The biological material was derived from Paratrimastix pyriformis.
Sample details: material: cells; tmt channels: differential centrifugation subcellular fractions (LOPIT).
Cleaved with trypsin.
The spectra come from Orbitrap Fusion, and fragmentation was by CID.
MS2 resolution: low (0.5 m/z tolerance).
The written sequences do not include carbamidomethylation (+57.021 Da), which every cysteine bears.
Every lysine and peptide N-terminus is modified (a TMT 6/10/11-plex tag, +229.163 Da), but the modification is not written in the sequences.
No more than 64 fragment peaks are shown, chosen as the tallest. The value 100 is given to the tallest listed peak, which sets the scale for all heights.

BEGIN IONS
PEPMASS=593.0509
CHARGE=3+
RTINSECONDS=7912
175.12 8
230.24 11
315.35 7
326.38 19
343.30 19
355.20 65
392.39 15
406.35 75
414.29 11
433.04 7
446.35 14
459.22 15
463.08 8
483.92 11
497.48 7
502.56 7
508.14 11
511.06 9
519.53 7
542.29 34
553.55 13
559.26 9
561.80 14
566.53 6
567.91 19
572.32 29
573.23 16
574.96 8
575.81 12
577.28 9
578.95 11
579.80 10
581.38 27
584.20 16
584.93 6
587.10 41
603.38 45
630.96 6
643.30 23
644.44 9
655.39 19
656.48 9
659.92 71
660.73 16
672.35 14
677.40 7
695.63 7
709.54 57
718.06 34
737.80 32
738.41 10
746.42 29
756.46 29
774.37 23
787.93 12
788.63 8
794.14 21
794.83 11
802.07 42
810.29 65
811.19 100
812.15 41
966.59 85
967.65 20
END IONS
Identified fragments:
m/z 175.12: y1+
m/z 230.24: y4++
m/z 315.35: a1+
m/z 343.30: b1+
m/z 406.35: b5++
m/z 414.29: b2+
m/z 459.22: y4+
m/z 483.92: y9++
m/z 542.29: b3+
m/z 561.80: y10++
m/z 567.91: b8++
m/z 572.32: y5+
m/z 587.10: parent-H2O+++
m/z 603.38: b9++
m/z 643.30: y6+
m/z 644.44: y6+ isotope
m/z 655.39: b4+
m/z 656.48: b4+ isotope
m/z 659.92: b10++
m/z 709.54: b11++
m/z 718.06: y13++
m/z 737.80: b12++
m/z 756.46: y7+
m/z 802.07: b13++
m/z 966.59: y9+
m/z 967.65: y9+ isotope
First choice: LAQLRPILALVGQR (0.99)
Chemical formula: C78[13C]4H146N23[15N]O19
Cleavages seen: 12 of 13